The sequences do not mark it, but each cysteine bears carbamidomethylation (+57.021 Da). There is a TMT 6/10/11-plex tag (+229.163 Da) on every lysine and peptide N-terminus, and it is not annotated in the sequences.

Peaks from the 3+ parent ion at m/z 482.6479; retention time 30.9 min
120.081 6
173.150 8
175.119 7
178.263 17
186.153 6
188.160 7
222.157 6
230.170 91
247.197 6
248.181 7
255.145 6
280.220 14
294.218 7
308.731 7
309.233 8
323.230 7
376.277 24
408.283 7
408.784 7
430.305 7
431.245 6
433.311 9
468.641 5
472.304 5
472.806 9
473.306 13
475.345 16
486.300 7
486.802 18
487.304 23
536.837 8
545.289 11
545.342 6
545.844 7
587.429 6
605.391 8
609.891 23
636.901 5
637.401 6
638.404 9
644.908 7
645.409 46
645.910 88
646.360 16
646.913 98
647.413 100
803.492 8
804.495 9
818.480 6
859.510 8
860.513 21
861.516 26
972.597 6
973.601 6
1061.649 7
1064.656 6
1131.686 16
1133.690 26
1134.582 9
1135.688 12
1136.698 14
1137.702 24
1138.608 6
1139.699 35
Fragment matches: y1 +K 376.277, y2 +V 475.345, y6 859.510, b1 +K 587.429, b1^2+ 294.218, b5^2+ 486.300, cleaved tag 230.170
Sequence: KGPTEVK - fairly confident, 85%
Monoisotopic mass: 1444.9222 Da | Matched intensity: 15% | Backbone bonds with an ion: 3 of 6 | Neutral mass: 1444.922 Da

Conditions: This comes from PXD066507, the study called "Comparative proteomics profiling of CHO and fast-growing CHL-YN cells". The sample was obtained from Cricetulus griseus. Sample details: tmt channels: CHO-K1-IgG cells, CHL-YN-IgG cells, lung tissue (triplicates); fraction: 12. Proteins were subjected to digestion with trypsin. Spectra were recorded on Orbitrap Fusion Lumos using HCD fragmentation.